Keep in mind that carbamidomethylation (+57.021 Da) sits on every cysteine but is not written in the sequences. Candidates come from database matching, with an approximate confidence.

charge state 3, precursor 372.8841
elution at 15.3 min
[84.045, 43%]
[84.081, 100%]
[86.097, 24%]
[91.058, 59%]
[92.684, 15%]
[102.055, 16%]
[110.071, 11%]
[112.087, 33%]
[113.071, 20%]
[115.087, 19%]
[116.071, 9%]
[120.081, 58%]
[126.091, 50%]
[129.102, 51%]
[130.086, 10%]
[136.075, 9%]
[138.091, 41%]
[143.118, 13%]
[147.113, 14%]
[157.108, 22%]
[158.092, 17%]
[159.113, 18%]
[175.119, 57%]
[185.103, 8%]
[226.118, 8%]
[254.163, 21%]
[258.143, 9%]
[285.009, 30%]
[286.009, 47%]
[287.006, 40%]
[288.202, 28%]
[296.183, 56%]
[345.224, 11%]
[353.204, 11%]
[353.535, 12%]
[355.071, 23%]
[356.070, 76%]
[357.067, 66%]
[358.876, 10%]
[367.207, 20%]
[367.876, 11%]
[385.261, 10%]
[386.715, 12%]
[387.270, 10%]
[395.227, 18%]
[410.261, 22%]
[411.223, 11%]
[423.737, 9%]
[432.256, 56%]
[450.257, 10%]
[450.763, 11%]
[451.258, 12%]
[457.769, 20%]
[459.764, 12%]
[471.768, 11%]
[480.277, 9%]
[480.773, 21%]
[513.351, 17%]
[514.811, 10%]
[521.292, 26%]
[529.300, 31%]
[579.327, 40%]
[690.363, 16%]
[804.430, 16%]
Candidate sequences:
1. RRPQFSK(+42.01)R: probable, 90%
Calculated monoisotopic mass: 1115.6312 Da
Error: -0.7 ppm
Cleavages seen: 7 of 7
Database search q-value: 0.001
Observed mass: 1115.630 Da
Matched peaks:
- y1, 175.119
- y2, 345.224
- y3, 432.256
- y4, 579.327
- y6, 804.430
- y7^2, 480.773
- b2^2, 157.108
- b3, 410.261
- b6^2, 386.715
- b7^2, 471.768
- y1-NH3, 158.092
- y5-NH3, 690.363
- b2-NH3, 296.183
- b4-NH3, 521.292
- precursor-NH3^3, 367.207
- immonium Q-NH3, 84.045
- immonium R-NH3, 112.087
- immonium F, 120.081
- immonium K(ac)-NH3, 126.091
- immonium K(ac), 143.118

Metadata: The sample: method: data-dependent acquisition. enzyme=trypsin. Fragmentation method: HCD.